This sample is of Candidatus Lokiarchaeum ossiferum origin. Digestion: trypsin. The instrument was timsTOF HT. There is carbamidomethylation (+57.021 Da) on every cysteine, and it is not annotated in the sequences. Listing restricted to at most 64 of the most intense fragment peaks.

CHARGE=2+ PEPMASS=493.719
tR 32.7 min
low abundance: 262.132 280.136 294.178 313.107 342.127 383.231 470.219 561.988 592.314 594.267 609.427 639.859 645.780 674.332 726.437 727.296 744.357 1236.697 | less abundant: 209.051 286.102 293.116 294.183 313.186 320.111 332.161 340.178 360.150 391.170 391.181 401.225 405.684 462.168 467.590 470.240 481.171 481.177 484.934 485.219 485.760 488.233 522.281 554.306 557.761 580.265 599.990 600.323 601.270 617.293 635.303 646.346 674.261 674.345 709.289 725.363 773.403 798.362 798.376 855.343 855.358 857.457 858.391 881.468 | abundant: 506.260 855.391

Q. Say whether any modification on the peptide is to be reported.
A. No modification to report.

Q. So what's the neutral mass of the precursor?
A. First m/z − 1.00728, then × 2: 985.423 Da.

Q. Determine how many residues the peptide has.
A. The peptide is 8 residues long.

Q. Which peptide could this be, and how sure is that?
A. MGYEPDFK (0.99)

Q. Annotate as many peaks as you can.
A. int. YE (293.116); y2 (294.183); int. EPD (342.127); y6-NH3^2+ (391.170); b4 (481.177); y4 (506.260); y5-H2O (617.293); y5 (635.303); y6 (798.362); y7 (855.391)

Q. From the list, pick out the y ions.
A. y2, y4, y5, y6 and y7.

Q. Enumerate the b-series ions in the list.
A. b4.

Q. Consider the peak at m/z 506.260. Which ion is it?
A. The peak at m/z 506.260 is y4: the last 4 residues (PDFK), charge 1+.

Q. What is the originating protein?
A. ribonucleoside-triphosphate reductase (thioredoxin) (NEF87_002930, A0ABY6HT05), residues 441 to 448.